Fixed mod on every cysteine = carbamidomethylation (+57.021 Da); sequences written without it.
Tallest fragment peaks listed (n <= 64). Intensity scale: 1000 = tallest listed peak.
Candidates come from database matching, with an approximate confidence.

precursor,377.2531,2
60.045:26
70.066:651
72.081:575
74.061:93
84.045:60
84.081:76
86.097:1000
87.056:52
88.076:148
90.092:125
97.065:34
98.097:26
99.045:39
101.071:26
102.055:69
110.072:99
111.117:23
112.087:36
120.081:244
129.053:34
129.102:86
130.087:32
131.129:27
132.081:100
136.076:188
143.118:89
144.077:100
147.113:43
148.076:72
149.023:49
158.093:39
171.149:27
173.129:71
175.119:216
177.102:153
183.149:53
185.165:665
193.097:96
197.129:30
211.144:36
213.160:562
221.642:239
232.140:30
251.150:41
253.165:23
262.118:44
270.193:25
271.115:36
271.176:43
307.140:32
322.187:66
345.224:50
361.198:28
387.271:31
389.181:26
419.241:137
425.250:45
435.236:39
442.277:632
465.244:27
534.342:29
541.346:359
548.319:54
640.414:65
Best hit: LVVPLGR (99%)
PTMs: none
Formula: C35H64N10O8
Monoisotopic mass: 752.4909 Da
Mass error: +1.0 ppm
Share of listed intensity explained: 64%
Bonds covered: 6 of 6
Termini: one end was not made by the enzyme
Peak annotations: 86.097 = imm. L/I, 185.165 = a2, 70.066 = imm. P, 442.277 = y4, 72.081 = imm. V, 213.160 = b2, 541.346 = y5, 221.642 = y4^2, 175.119 = y1, 640.414 = y6, 183.149 = internal PL-28, 345.224 = y3, 425.250 = y4-17, 271.176 = y5^2, 158.093 = y1-17, 112.087 = imm. R-17, 211.144 = internal PL, 232.140 = y2, 197.129 = internal VP

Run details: Conditions of this sample: material: lung. Protein digestion was performed with trypsin. Precursor fragmentation: HCD.